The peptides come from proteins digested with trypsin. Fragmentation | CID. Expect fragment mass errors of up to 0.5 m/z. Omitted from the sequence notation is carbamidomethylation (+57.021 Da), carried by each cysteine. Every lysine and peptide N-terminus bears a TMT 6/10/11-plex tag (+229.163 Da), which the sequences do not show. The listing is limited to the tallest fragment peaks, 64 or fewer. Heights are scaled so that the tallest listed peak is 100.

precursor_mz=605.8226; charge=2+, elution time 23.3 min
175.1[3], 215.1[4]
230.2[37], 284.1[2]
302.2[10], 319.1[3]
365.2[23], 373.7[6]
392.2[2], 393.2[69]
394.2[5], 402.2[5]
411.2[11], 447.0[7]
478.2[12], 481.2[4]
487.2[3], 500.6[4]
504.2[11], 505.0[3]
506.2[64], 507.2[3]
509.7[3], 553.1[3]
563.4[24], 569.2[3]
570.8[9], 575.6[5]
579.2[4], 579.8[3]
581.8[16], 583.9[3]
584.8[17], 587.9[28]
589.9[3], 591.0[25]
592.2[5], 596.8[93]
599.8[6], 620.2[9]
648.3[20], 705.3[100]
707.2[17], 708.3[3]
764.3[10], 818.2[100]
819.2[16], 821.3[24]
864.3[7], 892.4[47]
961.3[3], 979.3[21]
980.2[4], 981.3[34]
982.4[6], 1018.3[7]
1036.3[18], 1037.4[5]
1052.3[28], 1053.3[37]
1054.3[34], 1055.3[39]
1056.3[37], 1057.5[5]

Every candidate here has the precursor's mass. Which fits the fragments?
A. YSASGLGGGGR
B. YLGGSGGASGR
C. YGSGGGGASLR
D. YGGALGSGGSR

YLGGSGGASGR, listed as B. Series b and y, matched ions: 5 for A, 18 for B, 5 for C and 7 for D.

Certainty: 99%
Assigned peaks:
175.1 → y1
319.1 → y3
365.2 → a1
393.2 → b1
394.2 → b1 13C
447.0 → y5
478.2 → a2
487.2 → y6-NH3
504.2 → y6
505.0 → y6 13C
506.2 → b2
507.2 → b2 13C
563.4 → b3
591.0 → y7
596.8 → precursor-H2O++
620.2 → b4
648.3 → y8
705.3 → y9
707.2 → b5
708.3 → b5 13C
764.3 → b6
818.2 → y10
819.2 → y10 13C
821.3 → b7
892.4 → b8
961.3 → b9-H2O
979.3 → b9
980.2 → b9 13C
1018.3 → b10-H2O
1036.3 → b10
1037.4 → b10 13C